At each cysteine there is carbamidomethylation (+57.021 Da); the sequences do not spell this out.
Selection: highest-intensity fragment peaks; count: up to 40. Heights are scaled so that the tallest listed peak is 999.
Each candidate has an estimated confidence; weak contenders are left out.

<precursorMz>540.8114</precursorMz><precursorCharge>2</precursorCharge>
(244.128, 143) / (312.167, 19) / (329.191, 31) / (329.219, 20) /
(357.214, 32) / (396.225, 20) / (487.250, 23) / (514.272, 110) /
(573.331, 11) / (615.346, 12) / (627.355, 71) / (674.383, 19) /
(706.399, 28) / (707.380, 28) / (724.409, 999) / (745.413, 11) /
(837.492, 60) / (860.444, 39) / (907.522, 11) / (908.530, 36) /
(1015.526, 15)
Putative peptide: TAALPLGQPGR
ID confidence: confident
Other candidates: none
Modifications: none | Formula: C47H81N15O14 | Calculated mass: 1079.6087 Da | Mass error: -0.5 ppm | Bonds covered: 6 of 10 | Taxon: Caulobacter vibrioides | Measured neutral mass: 1079.608 Da | Stretches of unproven order: T1-A2, G7-Q8, P9-R11
Labelled peaks:
329.191,y(3) +PGR
514.272,y(5) +GQ
627.355,y(6) +L
724.409,y(7) +P
837.492,y(8) +L
908.530,y(9) +A
244.128,b(3) +TAA
357.214,b(4) +L
312.167,y(3)-NH3
707.380,y(7)-NH3
329.219,a(4)
396.225,internal-PLGQ

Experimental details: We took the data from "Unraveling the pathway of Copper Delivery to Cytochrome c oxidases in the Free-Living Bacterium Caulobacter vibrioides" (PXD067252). The biological material was derived from Caulobacter vibrioides NA1000. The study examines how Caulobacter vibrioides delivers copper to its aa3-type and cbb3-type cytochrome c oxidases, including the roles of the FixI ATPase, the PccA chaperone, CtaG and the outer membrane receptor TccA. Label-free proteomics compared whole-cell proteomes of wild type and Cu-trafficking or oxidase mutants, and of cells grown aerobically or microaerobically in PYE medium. Sample details: strain: NA1000; material: whole cells. Enzyme: trypsin. Tandem mass spectra were obtained on timsTOF Pro.